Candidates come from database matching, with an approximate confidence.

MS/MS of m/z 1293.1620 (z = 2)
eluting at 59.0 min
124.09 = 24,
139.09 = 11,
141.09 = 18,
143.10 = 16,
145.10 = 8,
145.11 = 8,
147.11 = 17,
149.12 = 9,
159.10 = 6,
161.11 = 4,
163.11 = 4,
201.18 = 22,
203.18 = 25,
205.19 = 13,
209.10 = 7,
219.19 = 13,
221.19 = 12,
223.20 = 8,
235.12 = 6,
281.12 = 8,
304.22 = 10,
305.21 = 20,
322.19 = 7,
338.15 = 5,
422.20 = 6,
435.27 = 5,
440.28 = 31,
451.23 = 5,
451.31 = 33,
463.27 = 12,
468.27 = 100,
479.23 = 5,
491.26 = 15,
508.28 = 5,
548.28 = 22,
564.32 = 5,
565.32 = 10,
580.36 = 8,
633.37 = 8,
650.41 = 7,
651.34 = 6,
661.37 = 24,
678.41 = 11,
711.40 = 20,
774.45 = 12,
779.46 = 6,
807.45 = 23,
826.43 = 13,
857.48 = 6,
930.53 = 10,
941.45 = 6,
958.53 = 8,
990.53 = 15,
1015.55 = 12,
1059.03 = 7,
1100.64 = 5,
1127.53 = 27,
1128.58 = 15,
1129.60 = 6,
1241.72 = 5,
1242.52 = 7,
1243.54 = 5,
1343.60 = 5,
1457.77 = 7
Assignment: (itraq8)-YPIEH(ox)GIITNWDDMEK(itraq8)
Est. probability: 0.55
Could also be: (itraq8)-YPIEHGIITNW(ox)DDMEK(itraq8) 0.10
The doubt is over which residue is modified.
Precursor neutral mass: 2584.309 Da
Marked peaks, taking the likeliest candidate: a1 = 440.28, y1 = 451.31, b1 = 468.27, b2 = 565.32, y2 = 580.36, a3 = 650.41, b3 = 678.41, y3 = 711.40, a4 = 779.46, b4 = 807.45, y4 = 826.43, y5 = 941.45, y6 = 1127.53

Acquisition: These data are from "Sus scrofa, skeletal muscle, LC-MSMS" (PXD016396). The sample was prepared from Sus scrofa domesticus. Sample conditions: run type: fraction series; strain: Duroc x Landrace x Large White crossbred; material: longissimus dorsi skeletal muscle; multiplexed diets: control (1.31% lysine), lysine deficiency (0.83% lysine), lysine rescue, pooled reference; fraction: 10. Enzymatic digestion was performed using trypsin. Spectra were acquired by HCD fragmentation; the instrument was Orbitrap Fusion.